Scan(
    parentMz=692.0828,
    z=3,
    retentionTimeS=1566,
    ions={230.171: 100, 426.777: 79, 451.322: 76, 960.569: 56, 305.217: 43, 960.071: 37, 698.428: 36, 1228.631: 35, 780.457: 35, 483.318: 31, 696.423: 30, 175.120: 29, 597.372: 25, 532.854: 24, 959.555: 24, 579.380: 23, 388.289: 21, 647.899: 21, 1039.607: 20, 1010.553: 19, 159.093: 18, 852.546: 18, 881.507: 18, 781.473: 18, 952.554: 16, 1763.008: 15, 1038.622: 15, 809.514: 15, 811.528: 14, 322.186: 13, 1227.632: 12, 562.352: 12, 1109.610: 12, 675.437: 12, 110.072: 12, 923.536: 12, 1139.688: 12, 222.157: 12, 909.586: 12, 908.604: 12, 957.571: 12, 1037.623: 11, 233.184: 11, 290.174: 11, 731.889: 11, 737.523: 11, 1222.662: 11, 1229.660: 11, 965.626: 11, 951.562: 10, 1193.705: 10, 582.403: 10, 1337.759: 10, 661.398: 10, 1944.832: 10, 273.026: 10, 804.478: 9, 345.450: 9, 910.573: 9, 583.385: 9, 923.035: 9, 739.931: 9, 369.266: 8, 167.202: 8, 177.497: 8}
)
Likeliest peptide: (+304.21)-K(+304.21)DIVETSNQK(+304.21)
Chance of being right: 99%
Molecular formula: C72[13C]21H159N17[15N]6O28
Error: +0.7 ppm
Intensity explained: 38%
Backbone bonds with an ion: 8 of 9
Observed mass: 2073.227 Da
Order taken from the database: S7-N8
Ions assigned: y1 = 451.322; y2 = 579.380; y4 = 780.457; y5 = 881.507; y6 = 1010.553; y7 = 1109.610; b1 = 737.523; b1++ = 369.266; b2 = 852.546; b2++ = 426.777; b3 = 965.626; b3++ = 483.318; b4++ = 532.854; b5++ = 597.372; b6++ = 647.899; y2-NH3 = 562.352; b8-NH3++ = 739.931; prec++ = 1037.623; tag ion = 305.217

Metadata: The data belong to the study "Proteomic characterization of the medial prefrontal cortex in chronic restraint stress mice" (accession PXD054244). The sample was taken from Mus musculus. Experimental condition: material: medial prefrontal cortex. The sample was digested using trypsin. The mass spectrometer was Orbitrap Fusion Lumos.